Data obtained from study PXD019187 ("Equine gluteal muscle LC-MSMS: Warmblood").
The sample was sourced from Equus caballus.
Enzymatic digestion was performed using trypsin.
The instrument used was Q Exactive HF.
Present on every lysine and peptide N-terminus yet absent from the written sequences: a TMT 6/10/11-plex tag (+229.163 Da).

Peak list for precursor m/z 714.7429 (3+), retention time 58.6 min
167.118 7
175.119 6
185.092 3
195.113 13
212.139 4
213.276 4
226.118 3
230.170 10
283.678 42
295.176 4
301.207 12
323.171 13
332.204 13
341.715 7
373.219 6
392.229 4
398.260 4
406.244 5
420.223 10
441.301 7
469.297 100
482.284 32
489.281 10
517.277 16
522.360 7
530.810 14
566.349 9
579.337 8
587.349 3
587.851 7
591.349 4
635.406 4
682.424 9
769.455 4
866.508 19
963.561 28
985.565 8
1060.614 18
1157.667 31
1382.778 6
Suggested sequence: APAPPPPQPPPPSPLVPTR
Reliability: near certain, 99%
Modifications: only the fixed ones; Calculated monoisotopic mass: 2141.2200 Da; Error: -6.1 ppm; Intensity explained: 79%; Bond coverage: 13 of 18
Fragment ions: 167.118 is internal PP-CO | 175.119 is y1 | 185.092 is internal PS | 195.113 is internal PP | 226.118 is internal PQ | 230.170 is tag ion | 301.207 is b1 | 323.171 is internal PPQ | 341.715 is y6^2 | 373.219 is y3 | 398.260 is b2 | 420.223 is internal PPPQ | 441.301 is a3 | 469.297 is b3 | 482.284 is y9^2 | 517.277 is internal PPPPQ | 530.810 is y10^2 | 566.349 is b4 | 579.337 is y11^2 | 591.349 is internal PPSPLV | 682.424 is y6 | 769.455 is y7 | 866.508 is y8 | 963.561 is y9 | 985.565 is b8 | 1060.614 is y10 | 1157.667 is y11 | 1382.778 is y13